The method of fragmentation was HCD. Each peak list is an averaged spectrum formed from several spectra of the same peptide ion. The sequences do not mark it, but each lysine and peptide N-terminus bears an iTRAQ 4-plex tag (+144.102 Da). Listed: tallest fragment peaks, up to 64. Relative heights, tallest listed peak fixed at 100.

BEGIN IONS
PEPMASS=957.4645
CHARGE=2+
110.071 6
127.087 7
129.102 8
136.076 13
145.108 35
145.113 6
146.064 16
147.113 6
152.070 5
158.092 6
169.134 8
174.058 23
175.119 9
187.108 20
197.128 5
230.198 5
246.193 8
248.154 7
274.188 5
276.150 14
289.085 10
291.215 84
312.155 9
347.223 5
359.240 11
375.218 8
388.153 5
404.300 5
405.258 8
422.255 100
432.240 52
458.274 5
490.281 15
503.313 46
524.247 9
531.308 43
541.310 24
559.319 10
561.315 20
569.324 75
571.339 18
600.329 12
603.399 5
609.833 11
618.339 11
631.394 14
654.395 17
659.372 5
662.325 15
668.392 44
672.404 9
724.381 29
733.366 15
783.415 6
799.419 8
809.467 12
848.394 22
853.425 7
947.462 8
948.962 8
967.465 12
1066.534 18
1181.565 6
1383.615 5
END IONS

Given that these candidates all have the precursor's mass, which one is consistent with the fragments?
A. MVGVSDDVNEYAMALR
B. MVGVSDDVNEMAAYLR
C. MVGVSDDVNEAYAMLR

MVGVSDDVNEYAMALR, choice A. b and y ion matches: 18 for A, 15 for B and 16 for C.

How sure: 99%
Ion assignments:
Y immonium 136.08
tag ion 145.11
y1-17 158.09
y1 175.12
a1 248.15
b1 276.15
a2 347.22
y3 359.24
b2 375.22
b3 432.24
y4 490.28
a4 503.31
b4 531.31
y5 561.32
b5-18 600.33
b5 618.34
y6 724.38
b6 733.37
b7 848.39
y7 853.43
b8 947.46
y8 967.47
y9 1066.53
y10 1181.57
y12 1383.62